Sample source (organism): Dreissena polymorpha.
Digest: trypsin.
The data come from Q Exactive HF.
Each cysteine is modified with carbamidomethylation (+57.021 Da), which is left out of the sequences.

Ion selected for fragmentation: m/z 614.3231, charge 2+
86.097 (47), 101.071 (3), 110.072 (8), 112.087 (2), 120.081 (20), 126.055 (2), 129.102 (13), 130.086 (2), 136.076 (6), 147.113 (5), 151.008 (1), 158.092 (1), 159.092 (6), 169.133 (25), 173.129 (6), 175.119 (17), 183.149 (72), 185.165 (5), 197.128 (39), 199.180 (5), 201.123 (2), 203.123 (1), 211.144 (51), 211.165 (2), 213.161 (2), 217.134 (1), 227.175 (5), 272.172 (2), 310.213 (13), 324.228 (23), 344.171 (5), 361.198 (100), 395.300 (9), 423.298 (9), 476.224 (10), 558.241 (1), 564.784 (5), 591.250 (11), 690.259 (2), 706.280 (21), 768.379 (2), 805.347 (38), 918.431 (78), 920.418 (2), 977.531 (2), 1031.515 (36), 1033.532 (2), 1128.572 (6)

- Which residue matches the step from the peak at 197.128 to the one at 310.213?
  The interval measures 113.085 and matches leucine or isoleucine (L/I), residue mass 113.084.

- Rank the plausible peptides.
  #1 VPILVDDDWR, 0.99

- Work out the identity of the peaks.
  L/I immonium = 86.097 | R-NH3 immonium = 112.087 | y1-NH3 = 158.092 | W immonium = 159.092 | a2 = 169.133 | y1 = 175.119 | int(PI-CO) = 183.149 | int(LV-CO) = 185.165 | b2 = 197.128 | int(IL-CO) = 199.180 | int(PI) = 211.144 | int(LV) = 213.161 | int(IL) = 227.175 | b3 = 310.213 | int(PIL) = 324.228 | y2-NH3 = 344.171 | y2 = 361.198 | a4 = 395.300 | b4 = 423.298 | y3 = 476.224 | y9++ = 564.784 | y4 = 591.250 | y5 = 706.280 | y6 = 805.347 | y7 = 918.431 | y8 = 1031.515 | y9 = 1128.572

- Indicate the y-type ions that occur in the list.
  y1, y2, y3, y4, y5, y6, y7, y8 and y9.

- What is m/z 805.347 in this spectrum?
  The signal at m/z 805.347 corresponds to y6, namely the last 6 residues (VDDDWR), charge 1+.